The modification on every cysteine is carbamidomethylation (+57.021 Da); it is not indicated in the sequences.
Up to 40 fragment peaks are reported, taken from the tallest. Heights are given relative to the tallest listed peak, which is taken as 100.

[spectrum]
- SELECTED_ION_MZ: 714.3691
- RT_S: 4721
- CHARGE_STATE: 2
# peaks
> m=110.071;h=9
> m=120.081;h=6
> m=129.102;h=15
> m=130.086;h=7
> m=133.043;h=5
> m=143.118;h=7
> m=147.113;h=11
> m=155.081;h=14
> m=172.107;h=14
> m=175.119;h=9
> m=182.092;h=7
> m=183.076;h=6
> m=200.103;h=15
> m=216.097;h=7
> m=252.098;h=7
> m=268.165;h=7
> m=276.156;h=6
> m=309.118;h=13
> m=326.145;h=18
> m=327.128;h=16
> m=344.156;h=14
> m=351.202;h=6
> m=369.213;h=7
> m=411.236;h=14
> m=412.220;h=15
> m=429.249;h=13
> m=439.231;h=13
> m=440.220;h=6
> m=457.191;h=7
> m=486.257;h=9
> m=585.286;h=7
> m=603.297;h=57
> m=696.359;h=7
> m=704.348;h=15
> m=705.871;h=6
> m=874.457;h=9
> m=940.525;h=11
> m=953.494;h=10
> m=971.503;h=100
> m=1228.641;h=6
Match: QASGIPGLTPTEEK [firm, 99%]
Modifications: none
Theoretical neutral mass: 1426.7304 Da
Intensity explained: 75%
Bond coverage: 8 of 13
From protein: Cytochrome P450 20A1 (Cyp20a1, Q8BKE6)
Residues: 28-41
Protein's organism: Mus musculus
Neutral mass: 1426.724 Da
Residues whose order the peaks leave open: Q1-A2, S3-G4, G7-L8, P10-E12
Ions assigned:
mz,ion
129.102,y1-H2O
130.086,y1-NH3
147.113,y1
155.081,int(PG)
172.107,a2
182.092,b2-H2O
183.076,b2-NH3
200.103,b2
216.097,int(ASG)
268.165,int(GIP)
276.156,y2
326.145,b4-H2O
327.128,b4-NH3
344.156,b4
369.213,int(PGLT)
439.231,b5-H2O
457.191,int(PTEE)
486.257,y9²⁺
585.286,y5-H2O
603.297,y5
704.348,y6
874.457,y8
953.494,y9-H2O
971.503,y9
1228.641,y12

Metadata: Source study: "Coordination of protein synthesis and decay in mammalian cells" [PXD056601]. The sample material stems from Mus musculus. The proteins underwent trypsin digestion. The measurements used Orbitrap Exploris 480 as the mass spectrometer and HCD for fragmentation.